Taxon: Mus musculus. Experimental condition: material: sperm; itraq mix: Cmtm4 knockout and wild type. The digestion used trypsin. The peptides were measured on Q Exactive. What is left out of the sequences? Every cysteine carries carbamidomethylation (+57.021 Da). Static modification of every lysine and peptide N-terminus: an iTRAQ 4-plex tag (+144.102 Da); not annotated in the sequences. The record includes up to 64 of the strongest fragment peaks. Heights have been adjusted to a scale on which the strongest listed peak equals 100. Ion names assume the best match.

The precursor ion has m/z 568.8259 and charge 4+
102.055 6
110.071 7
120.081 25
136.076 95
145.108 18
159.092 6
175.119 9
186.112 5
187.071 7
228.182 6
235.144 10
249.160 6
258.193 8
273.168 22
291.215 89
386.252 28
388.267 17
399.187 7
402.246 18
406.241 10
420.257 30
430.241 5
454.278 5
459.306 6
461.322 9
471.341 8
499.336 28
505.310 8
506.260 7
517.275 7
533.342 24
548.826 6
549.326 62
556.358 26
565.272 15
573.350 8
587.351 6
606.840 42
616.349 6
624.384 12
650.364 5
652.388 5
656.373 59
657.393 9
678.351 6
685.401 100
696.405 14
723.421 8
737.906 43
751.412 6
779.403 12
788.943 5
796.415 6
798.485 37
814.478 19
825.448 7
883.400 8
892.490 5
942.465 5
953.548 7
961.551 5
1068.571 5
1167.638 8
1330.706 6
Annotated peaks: y1 291.215 | y2 420.257 | y3 533.342 | y4 696.405 | y5 825.448 | y6(2+) 549.326 | y7(2+) 606.840 | y8(2+) 656.373 | y9(2+) 737.906 | b1 273.168 | b2 386.252 | b3 499.336 | b4 556.358 | b5 685.401 | b6 798.485 | b7 961.551 | b11(2+) 788.943 | y2-H2O 402.246 | a3 471.341 | GE internal 187.071 | DKE internal 517.275 | YVDK internal 650.364 | imm E 102.055 | imm Y 136.076 | tag ion 145.108
Ranked matches:
* QLLGELYVDKEYLEK 0.99
Modifications: only the fixed ones; Monoisotopic mass: 2271.2728 Da; Share of listed intensity explained: 71%; Taxon: Mus musculus; Stretches of unproven order: none